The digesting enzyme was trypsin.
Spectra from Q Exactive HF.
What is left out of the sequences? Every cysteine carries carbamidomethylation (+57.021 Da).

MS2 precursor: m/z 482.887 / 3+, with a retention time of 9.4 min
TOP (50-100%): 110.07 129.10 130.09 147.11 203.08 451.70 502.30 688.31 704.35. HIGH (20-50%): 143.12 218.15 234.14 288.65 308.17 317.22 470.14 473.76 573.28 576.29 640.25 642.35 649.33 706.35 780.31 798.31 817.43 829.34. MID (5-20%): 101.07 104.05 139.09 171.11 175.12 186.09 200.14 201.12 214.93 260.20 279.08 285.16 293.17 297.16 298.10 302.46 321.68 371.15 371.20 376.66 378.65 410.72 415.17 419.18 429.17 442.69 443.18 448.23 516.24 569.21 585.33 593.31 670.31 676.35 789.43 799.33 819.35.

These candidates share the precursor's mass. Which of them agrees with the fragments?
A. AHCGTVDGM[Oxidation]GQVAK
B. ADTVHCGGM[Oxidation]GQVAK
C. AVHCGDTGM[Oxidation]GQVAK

Answer: C

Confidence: 0.99
Annotated peaks: [(147.11, "y1"), (218.15, "y2"), (317.22, "y3"), (502.30, "y5"), (649.33, "y6"), (706.35, "y7"), (688.31, "y13 2+"), (171.11, "b2"), (308.17, "b3"), (640.25, "b6"), (371.15, "b7 2+"), (798.31, "b8"), (129.10, "y1-H2O"), (130.09, "y1-NH3"), (200.14, "y2-H2O"), (201.12, "y2-NH3"), (585.33, "y6-CH4SO"), (642.35, "y7-CH4SO"), (780.31, "b8-H2O"), (143.12, "a2"), (186.09, "internal GQ"), (285.16, "internal GQV"), (298.10, "internal HC"), (470.14, "internal HCGD"), (101.07, "Q immonium"), (104.05, "M immonium"), (110.07, "H immonium")]